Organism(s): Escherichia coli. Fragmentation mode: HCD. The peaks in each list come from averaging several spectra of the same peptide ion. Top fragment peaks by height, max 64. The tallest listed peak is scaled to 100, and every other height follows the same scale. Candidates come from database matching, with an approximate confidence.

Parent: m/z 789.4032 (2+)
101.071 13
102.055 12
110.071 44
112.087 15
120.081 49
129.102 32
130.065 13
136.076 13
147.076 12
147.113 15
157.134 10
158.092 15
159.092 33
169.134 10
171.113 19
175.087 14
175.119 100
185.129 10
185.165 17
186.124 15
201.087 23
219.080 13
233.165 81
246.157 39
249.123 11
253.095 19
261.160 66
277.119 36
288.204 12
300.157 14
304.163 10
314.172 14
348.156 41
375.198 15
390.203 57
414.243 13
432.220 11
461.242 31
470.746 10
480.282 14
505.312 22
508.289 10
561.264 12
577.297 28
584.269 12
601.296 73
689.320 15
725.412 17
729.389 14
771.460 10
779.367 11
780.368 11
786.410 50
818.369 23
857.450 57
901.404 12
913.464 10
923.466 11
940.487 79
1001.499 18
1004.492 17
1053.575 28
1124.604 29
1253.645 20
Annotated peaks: 175.119 y_1; 246.157 y_2; 375.198 y_3; 601.296 y_5; 729.389 y_6; 786.410 y_7; 857.450 y_8; 1004.492 y_9; 261.160 b_2; 390.203 b_3; 461.242 b_4; 158.092 y_1-NH3; 584.269 y_5-NH3; 940.487 y_9-CH4SO; 1053.575 y_10-CH4SO; 1124.604 y_11-CH4SO; 1253.645 y_12-CH4SO; 233.165 a_2; 157.134 int(AI-CO); 185.129 int(AI); 186.124 int(GK); 201.087 int(EA); 219.080 int(M[+15.9949]A); 249.123 int(FE-CO); 277.119 int(FE); 314.172 int(EAI); 348.156 int(FEA); 102.055 immonium E; 112.087 immonium R-NH3; 120.081 immonium F
Proposed peptide: IFEAIM[+15.9949]AGKPEEAR (99%)
Calculated mass: 1576.7919 Da
Bond coverage: 11 of 13
Protein match: Pyruvate dehydrogenase complex repressor (pdhR, P0ACL9)
Location: 205-218